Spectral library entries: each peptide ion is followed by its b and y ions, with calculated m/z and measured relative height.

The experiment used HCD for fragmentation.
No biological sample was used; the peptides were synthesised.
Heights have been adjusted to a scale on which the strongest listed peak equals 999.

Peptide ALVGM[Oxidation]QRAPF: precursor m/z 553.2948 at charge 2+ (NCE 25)
185.128; I=729 "b2"
263.139; I=719 "y2"
284.197; I=180 "b3"
334.176; I=70 "y3"
341.218; I=40 "b4"
383.189; I=50 "y6++"
386.710; I=30 "b7++"
411.700; I=80 "y7++"
422.229; I=80 "b8++"
461.234; I=999 "y8++"
470.755; I=40 "b9++"
488.254; I=30 "b5"
490.277; I=70 "y4"
517.776; I=90 "y9++"
618.336; I=90 "y5"
765.371; I=60 "y6"
772.413; I=40 "b7"
822.393; I=519 "y7"
843.451; I=230 "b8"
921.461; I=240 "y8"

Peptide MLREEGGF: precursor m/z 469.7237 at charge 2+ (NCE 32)
166.086; I=999 "y1"
223.108; I=310 "y2"
245.132; I=40 "b2"
280.129; I=30 "y3"
358.673; I=10 "b6++"
401.233; I=90 "b3"
530.276; I=70 "b4"
659.318; I=290 "b5"
694.315; I=470 "y6"
716.340; I=390 "b6"
773.361; I=939 "b7"
807.400; I=460 "y7"

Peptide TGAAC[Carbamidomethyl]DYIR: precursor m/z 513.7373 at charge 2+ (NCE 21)
159.076; I=569 "b2"
175.119; I=180 "y1"
230.114; I=789 "b3"
288.203; I=80 "y2"
301.151; I=380 "b4"
363.666; I=100 "y5++"
399.184; I=140 "y6++"
434.703; I=500 "y7++"
451.266; I=130 "y3"
461.181; I=90 "b5"
463.213; I=240 "y8++"
566.293; I=330 "y4"
576.208; I=60 "b6"
726.324; I=999 "y5"
739.272; I=40 "b7"
797.361; I=989 "y6"
852.356; I=60 "b8"
868.398; I=410 "y7"
925.420; I=160 "y8"

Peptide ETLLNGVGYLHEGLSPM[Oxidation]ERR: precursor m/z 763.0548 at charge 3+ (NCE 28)
175.119; I=94 "y1"
231.098; I=156 "b2"
344.182; I=281 "b3"
457.266; I=31 "b4"
614.299; I=62 "y10++"
670.841; I=62 "y11++"
748.891; I=187 "b14++"
752.372; I=125 "y12++"
780.883; I=562 "y13++"
830.417; I=156 "y14++"
858.928; I=687 "y15++"
915.949; I=999 "y16++"
972.491; I=406 "y17++"
1029.033; I=187 "y18++"

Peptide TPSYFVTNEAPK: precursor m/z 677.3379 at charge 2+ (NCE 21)
199.108; I=333 "b2"
244.166; I=333 "y2"
626.814; I=999 "y11++"
659.336; I=666 "y6"
758.404; I=666 "y7"
905.473; I=999 "y8"
1155.568; I=666 "y10"

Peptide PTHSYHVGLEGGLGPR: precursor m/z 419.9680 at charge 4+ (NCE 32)
136.589; I=60 "y2++"
165.100; I=50 "y3++"
175.119; I=210 "y1"
199.108; I=50 "b2"
221.642; I=30 "y4++"
272.172; I=200 "y2"
329.193; I=999 "y3"
362.164; I=160 "b6++"
374.517; I=20 "b10+++"
411.698; I=70 "b7++"
440.209; I=390 "b8++"
442.277; I=160 "y4"
496.751; I=110 "b9++"
499.299; I=60 "y5"
556.320; I=120 "y6"
561.272; I=70 "b10++"
586.262; I=20 "b5"
589.783; I=90 "b11++"
618.294; I=110 "b12++"
723.321; I=100 "b6"
879.411; I=40 "b8"